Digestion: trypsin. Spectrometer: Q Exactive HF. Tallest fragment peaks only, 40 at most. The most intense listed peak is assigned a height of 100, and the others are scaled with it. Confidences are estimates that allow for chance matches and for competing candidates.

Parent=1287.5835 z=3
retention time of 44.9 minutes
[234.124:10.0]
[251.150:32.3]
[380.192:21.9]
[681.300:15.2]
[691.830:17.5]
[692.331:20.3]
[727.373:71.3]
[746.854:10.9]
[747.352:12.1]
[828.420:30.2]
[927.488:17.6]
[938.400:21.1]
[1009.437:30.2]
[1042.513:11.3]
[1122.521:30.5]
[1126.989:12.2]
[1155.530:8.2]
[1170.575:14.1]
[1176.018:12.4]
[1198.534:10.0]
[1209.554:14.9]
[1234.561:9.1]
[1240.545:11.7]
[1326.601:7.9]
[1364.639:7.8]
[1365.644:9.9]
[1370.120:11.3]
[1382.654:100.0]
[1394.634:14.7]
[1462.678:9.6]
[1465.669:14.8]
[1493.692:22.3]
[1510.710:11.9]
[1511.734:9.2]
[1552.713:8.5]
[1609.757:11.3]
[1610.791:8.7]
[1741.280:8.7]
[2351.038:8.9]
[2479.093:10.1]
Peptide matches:
  LHEWDQEALSGQASGGNDNNQVQPDQDVTPTSGTHK	99%
Modifications: none
Theoretical neutral mass: 3859.7270 Da
Mass error: +0.4 ppm
Intensity explained: 88%
Bonds covered: 17 of 35
Peak identities:
[234.124:10.0] ?
[251.150:32.3] b2
[380.192:21.9] b3
[681.300:15.2] b5
[691.830:17.5] y13 2+
[692.331:20.3] y13 2+ iso1
[727.373:71.3] y7
[746.854:10.9] y14-H2O 2+
[747.352:12.1] y14-NH3 2+
[828.420:30.2] y8
[927.488:17.6] y9
[938.400:21.1] b7
[1009.437:30.2] b8
[1042.513:11.3] y10
[1122.521:30.5] b9
[1126.989:12.2] ?
[1155.530:8.2] ?
[1170.575:14.1] y11
[1176.018:12.4] b22 2+
[1198.534:10.0] y23 2+
[1209.554:14.9] b10
[1234.561:9.1] ?
[1240.545:11.7] ?
[1326.601:7.9] y26 2+
[1364.639:7.8] y13-H2O
[1365.644:9.9] y13-H2O iso1
[1370.120:11.3] y27 2+
[1382.654:100.0] y13
[1394.634:14.7] b12
[1462.678:9.6] ?
[1465.669:14.8] b13
[1493.692:22.3] y14-NH3
[1510.710:11.9] y14
[1511.734:9.2] ?
[1552.713:8.5] b14
[1609.757:11.3] ?
[1610.791:8.7] ?
[1741.280:8.7] y33 2+
[2351.038:8.9] b22
[2479.093:10.1] b23